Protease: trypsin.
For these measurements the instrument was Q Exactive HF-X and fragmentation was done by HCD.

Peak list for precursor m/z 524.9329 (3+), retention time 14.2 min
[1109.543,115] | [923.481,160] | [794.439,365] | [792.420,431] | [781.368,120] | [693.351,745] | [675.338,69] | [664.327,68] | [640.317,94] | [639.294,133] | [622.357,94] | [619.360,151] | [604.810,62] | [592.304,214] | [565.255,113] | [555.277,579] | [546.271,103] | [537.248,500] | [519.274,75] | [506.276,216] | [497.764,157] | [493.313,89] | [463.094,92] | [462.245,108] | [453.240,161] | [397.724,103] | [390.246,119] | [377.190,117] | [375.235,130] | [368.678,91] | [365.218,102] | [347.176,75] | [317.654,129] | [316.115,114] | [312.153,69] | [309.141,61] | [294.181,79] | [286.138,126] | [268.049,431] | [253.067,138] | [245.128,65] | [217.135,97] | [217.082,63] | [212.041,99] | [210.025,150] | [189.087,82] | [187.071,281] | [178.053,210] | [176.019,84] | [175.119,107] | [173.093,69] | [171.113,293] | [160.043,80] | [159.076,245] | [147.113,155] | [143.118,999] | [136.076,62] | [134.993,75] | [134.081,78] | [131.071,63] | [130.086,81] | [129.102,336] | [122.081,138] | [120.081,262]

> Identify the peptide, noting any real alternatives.
1) M(ox)KFNPFVTSDRSK, 99%

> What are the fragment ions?
147.11: y1; 390.25: y3; 592.30: y5; 693.35: y6; 347.18: y6++; 792.42: y7; 537.25: b4; 317.65: b5++; 781.37: b6; 129.10: y1-H2O; 130.09: y1-NH3; 675.34: y6-H2O; 309.14: b5-NH3++; 120.08: imm. F